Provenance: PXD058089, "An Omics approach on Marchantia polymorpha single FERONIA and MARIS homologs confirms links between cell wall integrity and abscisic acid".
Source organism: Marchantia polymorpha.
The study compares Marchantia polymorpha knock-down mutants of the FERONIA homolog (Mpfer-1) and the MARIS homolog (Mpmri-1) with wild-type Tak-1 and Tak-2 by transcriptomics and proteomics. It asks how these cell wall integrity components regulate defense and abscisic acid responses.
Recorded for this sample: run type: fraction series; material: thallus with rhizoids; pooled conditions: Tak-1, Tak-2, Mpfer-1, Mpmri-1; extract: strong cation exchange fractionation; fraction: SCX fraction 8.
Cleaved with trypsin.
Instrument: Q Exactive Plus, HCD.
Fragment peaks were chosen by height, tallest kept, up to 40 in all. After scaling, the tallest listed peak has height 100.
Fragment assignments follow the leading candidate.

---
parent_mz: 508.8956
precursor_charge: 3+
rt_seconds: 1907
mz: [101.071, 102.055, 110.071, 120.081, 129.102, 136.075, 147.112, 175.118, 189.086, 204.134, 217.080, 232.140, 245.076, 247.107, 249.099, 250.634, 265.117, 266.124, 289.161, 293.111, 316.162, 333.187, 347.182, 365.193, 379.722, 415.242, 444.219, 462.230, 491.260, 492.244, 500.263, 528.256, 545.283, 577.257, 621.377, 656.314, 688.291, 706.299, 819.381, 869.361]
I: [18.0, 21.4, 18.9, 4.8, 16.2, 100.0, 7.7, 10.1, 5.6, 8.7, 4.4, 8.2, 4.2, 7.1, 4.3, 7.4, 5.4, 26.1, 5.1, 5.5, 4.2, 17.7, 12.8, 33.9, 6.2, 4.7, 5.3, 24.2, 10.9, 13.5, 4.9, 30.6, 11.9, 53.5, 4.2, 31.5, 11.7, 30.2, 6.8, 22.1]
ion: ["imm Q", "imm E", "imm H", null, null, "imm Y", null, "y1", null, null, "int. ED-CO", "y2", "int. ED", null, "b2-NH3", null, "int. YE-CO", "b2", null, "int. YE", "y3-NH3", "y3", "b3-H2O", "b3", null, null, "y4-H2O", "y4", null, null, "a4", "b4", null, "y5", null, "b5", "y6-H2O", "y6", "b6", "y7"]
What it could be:
1) HQVYQYEDETGR 99%
Modifications: none
Molecular formula: C65H93N19O24
Theoretical neutral mass: 1523.6641 Da
Mass error: +0.6 ppm
Share of listed intensity explained: 82%
Measured neutral mass: 1523.665 Da